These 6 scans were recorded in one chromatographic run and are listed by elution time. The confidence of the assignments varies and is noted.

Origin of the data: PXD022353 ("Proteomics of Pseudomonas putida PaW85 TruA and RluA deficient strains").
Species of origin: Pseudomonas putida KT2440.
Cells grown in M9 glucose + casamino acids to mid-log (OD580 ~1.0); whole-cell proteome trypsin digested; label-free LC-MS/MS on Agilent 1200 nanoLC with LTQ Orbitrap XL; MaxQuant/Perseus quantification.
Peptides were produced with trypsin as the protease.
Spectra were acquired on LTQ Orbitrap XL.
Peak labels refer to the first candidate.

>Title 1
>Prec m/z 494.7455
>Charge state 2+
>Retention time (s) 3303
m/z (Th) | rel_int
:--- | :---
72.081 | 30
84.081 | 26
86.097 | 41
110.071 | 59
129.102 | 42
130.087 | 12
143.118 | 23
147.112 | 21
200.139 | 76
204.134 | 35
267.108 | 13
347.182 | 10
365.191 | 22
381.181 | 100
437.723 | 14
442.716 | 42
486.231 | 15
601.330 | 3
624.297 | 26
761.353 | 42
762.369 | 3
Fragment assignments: 84.081 (imm K-NH3), 86.097 (imm L/I), 110.071 (imm H), 129.102 (y1-H2O+), 130.087 (y1-NH3+), 147.112 (y1+), 200.139 (a2+), 204.134 (y2+), 267.108 (internal HE), 347.182 (b3-H2O+), 365.191 (b3+), 381.181 (y6++), 437.723 (y7++), 486.231 (p-NH3++), 624.297 (y5+), 761.353 (y6+)
Match: NLHEYQGK (prob. 0.90)
Source protein: Succinate--CoA ligase [ADP-forming] subunit beta (sucC, Q88FB2); Location: 2-9; Order not shown by the fragments: E4-Q6

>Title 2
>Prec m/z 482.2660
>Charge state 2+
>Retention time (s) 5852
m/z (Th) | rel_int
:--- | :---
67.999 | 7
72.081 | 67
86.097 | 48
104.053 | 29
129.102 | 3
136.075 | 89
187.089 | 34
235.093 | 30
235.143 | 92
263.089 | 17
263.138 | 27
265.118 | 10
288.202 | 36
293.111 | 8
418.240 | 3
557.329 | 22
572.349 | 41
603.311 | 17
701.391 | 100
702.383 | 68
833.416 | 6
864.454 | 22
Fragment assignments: 72.081 (imm V), 86.097 (imm L/I), 136.075 (imm Y), 235.143 (a2+), 263.138 (b2+), 265.118 (internal YE-CO), 288.202 (y2+), 293.111 (internal YE), 572.349 (y5+), 701.391 (y6+), 864.454 (y7+)
Match: VYEGQVRL (prob. 0.85); alternatively anything else (prob. 0.15)
Source protein: Diaminopimelate epimerase (dapF, Q88CF3); Location: 269-276; Order not shown by the fragments: G4-V6, R7-L8

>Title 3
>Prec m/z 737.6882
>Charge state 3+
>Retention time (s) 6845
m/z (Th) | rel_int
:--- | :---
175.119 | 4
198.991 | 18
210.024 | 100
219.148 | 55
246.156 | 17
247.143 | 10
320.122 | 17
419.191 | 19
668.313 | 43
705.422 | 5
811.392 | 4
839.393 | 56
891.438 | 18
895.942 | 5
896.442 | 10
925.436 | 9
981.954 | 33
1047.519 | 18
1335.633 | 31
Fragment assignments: none
Match: none found

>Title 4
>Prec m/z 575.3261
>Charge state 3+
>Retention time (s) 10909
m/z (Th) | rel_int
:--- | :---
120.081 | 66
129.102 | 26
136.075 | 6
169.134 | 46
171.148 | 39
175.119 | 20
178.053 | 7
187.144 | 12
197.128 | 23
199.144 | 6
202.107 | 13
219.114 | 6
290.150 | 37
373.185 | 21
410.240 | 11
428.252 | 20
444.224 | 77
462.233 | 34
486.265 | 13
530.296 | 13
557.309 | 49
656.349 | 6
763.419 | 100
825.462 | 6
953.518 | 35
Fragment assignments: none
Match: unidentified

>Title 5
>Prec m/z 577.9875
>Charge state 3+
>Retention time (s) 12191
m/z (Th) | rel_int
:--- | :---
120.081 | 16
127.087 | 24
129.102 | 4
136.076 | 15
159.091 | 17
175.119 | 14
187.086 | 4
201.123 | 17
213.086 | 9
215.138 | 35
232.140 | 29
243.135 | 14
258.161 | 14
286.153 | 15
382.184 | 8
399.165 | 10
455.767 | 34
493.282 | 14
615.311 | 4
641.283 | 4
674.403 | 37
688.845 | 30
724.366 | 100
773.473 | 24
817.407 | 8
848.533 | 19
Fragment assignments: none
Match: unassigned

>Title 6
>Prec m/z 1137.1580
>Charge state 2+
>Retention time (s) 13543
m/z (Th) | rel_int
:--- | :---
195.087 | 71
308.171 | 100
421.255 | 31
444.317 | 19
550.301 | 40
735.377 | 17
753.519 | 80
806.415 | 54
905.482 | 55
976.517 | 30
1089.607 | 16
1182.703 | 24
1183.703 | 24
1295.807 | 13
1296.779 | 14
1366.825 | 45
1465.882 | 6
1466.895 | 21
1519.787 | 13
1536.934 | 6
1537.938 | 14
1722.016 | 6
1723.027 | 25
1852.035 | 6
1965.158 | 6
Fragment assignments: none
Match: no confident match